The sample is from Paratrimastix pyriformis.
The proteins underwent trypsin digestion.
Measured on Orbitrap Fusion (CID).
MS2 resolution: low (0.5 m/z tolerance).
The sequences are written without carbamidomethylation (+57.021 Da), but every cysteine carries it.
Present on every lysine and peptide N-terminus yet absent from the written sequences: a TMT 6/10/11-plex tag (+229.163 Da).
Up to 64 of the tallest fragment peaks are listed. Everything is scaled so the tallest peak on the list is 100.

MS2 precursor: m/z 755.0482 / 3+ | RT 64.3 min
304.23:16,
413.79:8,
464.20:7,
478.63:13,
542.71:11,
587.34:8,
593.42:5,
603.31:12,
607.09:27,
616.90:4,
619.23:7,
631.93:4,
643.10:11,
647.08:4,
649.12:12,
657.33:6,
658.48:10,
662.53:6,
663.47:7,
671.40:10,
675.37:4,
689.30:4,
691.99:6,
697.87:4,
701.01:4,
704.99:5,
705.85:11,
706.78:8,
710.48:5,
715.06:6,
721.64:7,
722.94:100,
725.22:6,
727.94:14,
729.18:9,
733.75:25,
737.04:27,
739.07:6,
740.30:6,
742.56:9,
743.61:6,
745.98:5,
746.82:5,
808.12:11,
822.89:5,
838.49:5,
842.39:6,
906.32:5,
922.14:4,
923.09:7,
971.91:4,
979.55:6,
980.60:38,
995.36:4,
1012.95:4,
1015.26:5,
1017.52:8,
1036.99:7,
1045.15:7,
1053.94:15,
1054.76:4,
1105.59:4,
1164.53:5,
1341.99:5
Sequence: KAPAEEEAGCLTEDER [0.99]
Monoisotopic mass: 2262.1204 Da | Share of listed intensity explained: 28% | Cleavages seen: 11 of 15 | Protein's organism: Paratrimastix pyriformis | Precursor neutral mass: 2262.123 Da
Peaks accounted for:
980.60,b14(2+)
304.23,y2
478.63,b5(2+)
649.12,y5
542.71,b6(2+)
808.12,b11(2+)
643.10,b8(2+)
671.40,b9(2+)
658.48,b2
742.56,b10-H2O(2+)
413.79,b4(2+)
587.34,b1
923.09,b13(2+)
1045.15,b15(2+)
979.55,y8